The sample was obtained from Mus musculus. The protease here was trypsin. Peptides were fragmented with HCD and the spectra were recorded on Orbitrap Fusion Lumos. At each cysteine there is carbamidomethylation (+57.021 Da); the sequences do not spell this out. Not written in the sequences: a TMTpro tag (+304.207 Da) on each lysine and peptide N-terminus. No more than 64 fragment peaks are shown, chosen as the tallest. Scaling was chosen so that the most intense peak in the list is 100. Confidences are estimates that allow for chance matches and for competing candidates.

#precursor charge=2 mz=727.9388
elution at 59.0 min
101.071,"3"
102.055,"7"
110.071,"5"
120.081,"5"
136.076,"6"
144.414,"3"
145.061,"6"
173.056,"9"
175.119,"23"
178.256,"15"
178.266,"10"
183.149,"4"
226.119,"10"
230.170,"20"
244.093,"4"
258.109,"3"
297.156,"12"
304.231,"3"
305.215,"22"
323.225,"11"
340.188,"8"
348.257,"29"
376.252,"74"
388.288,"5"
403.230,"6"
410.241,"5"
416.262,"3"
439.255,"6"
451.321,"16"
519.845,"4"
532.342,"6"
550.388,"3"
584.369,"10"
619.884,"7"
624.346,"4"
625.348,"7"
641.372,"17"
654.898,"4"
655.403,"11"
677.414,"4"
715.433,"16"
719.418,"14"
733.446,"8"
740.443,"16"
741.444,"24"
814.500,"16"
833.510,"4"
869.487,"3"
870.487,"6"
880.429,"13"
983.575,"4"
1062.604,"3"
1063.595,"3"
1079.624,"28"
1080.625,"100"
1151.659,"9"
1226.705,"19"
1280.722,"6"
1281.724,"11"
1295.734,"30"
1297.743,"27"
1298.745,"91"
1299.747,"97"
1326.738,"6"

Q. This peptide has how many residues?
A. 11 residues in total.

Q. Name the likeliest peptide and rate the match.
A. APLEVPQALGR
Conf.: 0.99

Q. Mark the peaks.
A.
b1 376.25
a1 348.26
y10 1079.62
y1 175.12
intact tag 305.22
y6 641.37
b5 814.50
y7 740.44
b4 715.43
parent-17^2 719.42
internal-PQA 297.16
internal-PLE 340.19
immonium E 102.06
internal-PLEV 439.26
internal-PQAL 410.24
y6-17 624.35
y4 416.26
y8 869.49
immonium Q 101.07
y10-17 1062.60

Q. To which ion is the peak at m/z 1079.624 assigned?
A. At m/z 1079.624 the ion is y10, which denotes the last 10 residues (PLEVPQALGR), charge 1+.

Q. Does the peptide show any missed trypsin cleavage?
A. There are none.